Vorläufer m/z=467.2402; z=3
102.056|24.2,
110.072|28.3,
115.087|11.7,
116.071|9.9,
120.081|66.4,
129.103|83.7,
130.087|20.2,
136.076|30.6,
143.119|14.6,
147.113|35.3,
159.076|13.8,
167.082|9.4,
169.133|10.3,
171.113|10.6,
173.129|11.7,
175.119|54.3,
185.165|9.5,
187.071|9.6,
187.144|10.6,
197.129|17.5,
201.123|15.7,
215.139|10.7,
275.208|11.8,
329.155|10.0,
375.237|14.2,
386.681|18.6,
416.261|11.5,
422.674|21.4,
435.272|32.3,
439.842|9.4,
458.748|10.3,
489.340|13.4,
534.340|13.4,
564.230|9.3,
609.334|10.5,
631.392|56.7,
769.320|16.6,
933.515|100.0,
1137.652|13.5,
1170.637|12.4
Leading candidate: NDGRDPNPVFIR
Conf.: fairly confident
Intensity explained: 29% | Backbone bonds with an ion: 5 of 11 | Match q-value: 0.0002 | Neutral mass: 1398.699 Da | Residues the ladder does not order: N1-D2, G3-N7, F10-I11
Identified fragments: imm(F) at 120.081 | y5+ at 631.392 | y1+ at 175.119 | y3+ at 435.272 | b7+ at 769.320 | y4+ at 534.340 | y10+ at 1170.637 | internal DGR at 329.155

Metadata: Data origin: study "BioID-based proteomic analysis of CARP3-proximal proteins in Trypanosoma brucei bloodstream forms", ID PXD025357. Species of origin: Trypanosoma brucei. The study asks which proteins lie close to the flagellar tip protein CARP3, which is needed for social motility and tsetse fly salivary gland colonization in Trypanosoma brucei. Sample conditions: material: cells; time: bloodstream form. Cleaved with trypsin. MS instrument: Q Exactive. Multiply charged fragments may be listed at their singly charged m/z, since the data were charge-deconvoluted.